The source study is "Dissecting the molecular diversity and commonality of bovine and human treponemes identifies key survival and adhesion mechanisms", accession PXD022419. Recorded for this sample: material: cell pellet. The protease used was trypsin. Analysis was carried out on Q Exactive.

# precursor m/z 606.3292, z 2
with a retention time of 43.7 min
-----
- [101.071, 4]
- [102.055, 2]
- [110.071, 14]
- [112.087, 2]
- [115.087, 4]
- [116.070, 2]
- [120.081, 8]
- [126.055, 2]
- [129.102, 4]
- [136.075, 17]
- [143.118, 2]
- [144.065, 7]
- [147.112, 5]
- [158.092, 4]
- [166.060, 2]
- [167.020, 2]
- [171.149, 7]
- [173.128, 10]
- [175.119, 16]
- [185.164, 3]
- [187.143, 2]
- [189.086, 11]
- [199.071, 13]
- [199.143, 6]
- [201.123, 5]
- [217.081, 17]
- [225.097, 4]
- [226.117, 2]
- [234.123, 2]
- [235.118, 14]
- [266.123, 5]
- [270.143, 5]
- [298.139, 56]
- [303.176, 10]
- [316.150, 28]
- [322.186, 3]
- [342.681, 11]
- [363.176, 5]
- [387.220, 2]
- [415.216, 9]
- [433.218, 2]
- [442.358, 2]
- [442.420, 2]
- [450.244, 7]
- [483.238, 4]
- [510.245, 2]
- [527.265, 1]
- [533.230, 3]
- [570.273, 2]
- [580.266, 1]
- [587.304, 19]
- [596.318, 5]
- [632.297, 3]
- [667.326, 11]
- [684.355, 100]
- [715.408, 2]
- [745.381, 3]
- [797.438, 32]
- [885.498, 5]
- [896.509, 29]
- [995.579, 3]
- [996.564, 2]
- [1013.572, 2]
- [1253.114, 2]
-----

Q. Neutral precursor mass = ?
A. M = (m/z − 1.00728) × 2 = 1210.644 Da.

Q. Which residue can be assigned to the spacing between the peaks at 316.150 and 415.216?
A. A residue mass of 99.068, that of valine (V), matches the observed gap of 99.066.

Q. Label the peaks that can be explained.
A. y1 at 175.119, y2 at 322.186, y3 at 450.244, y4 at 587.304, y5 at 684.355, y5(2+) at 342.681, y6 at 797.438, y7 at 896.509, y8 at 995.579, b2 at 217.081, b3 at 316.150, b4 at 415.216, y1-NH3 at 158.092, y3-NH3 at 433.218, y4-NH3 at 570.273, y5-NH3 at 667.326, b2-H2O at 199.071, b3-H2O at 298.139, a2 at 189.086, a4 at 387.220, internal VV-CO at 171.149, internal TV-CO at 173.128, internal VV at 199.143, internal TV at 201.123, internal PH at 235.118, internal HQ at 266.123, internal PHQ at 363.176, internal PHQF at 510.245, Q immonium at 101.071, H immonium at 110.071, R-NH3 immonium at 112.087, F immonium at 120.081

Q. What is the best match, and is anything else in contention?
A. DTVVLPHQFR
Match probability: 0.99
Next best: none found

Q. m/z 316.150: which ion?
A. Ion: b3. m/z: 316.150. Corresponds to the first 3 residues (DTV), charge 1+.